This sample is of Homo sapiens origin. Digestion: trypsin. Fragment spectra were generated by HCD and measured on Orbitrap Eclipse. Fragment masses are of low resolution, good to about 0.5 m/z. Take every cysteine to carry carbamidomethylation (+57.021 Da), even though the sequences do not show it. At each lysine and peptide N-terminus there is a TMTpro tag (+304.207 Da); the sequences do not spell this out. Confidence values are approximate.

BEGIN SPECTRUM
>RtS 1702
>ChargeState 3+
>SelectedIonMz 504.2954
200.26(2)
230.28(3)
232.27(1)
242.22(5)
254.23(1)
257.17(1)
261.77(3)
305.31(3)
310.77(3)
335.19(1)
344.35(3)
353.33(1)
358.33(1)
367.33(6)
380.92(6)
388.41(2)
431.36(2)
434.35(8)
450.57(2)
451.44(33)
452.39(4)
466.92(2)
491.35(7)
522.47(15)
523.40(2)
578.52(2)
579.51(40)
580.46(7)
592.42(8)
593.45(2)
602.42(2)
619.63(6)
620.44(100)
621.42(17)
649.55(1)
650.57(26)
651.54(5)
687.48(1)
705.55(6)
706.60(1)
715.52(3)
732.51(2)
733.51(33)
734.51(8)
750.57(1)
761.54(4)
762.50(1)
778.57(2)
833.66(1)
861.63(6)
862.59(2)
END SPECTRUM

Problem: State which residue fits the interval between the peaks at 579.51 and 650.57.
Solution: With a residue mass of 71.04, alanine (A) matches the gap of 71.06.

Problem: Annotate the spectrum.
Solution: 261.77 -> y2++, 367.33 -> b4++, 451.44 -> y1, 452.39 -> y1 isotope, 466.92 -> b6++, 491.35 -> b2, 522.47 -> y2, 523.40 -> y2 isotope, 579.51 -> y3, 580.46 -> y3 isotope, 592.42 -> a3, 620.44 -> b3, 621.42 -> b3 isotope, 650.57 -> y4, 651.54 -> y4 isotope, 715.52 -> b4-H2O, 733.51 -> b4, 734.51 -> b4 isotope, 761.54 -> y5-NH3, 762.50 -> y5-NH3 isotope, 778.57 -> y5, 861.63 -> b5, 862.59 -> b5 isotope

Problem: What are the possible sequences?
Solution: EGEIQAGAK
Posterior probability: 99%

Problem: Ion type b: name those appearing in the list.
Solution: b2, b3, b4, b5 and b6.

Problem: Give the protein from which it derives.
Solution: Cytoplasmic dynein 1 intermediate chain 2 (DYNC1I2, Q13409), residues 256 to 264.

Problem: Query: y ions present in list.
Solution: y1, y2, y3, y4 and y5.

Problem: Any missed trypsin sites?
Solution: None were missed.